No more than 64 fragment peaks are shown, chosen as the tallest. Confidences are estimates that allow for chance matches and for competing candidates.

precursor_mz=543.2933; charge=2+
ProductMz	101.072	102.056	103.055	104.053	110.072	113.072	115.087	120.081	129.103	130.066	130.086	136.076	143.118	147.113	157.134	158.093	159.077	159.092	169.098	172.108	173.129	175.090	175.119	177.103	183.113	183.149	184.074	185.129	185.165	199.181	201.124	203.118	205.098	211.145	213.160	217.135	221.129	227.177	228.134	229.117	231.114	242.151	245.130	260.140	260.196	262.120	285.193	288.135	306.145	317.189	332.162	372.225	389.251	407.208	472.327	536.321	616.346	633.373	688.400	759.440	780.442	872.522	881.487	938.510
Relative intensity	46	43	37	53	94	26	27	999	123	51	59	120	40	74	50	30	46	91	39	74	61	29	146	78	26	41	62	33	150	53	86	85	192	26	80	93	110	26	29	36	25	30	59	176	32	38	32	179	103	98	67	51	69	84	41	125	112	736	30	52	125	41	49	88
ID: FGTFPFSLR(+14.02) (very low, 25%)
Annotated peaks:
389.25  y3 +SLR(+14.02)
536.32  y4 +F
633.37  y5 +P
317.19  y5^2
780.44  y6 +F
881.49  y7 +T
938.51  y8 +G
205.10  b2 +FG
306.15  b3 +T
172.11  y1-NH3
285.19  y2-NH3
372.23  y3-NH3
616.35  y5-NH3
288.14  b3-H2O
177.10  a2
159.08  internal-GT
173.13  internal-SL-CO
183.11  internal-SL-H2O
201.12  internal-SL
217.14  internal-FP-CO
245.13  internal-FP
332.16  internal-PFS
120.08  immonium F

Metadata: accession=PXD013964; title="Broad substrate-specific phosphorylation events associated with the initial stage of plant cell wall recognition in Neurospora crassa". Sample organism: Neurospora crassa. The sample: strain: FGSC 2489; genotype: wild type; medium: Vogel's salts, pre-grown on 2% sucrose; treatment: D-galacturonic acid + L-rhamnose; dose: 1 mM each; time: 2 minute. Digested with trypsin. These spectra were measured on Q Exactive.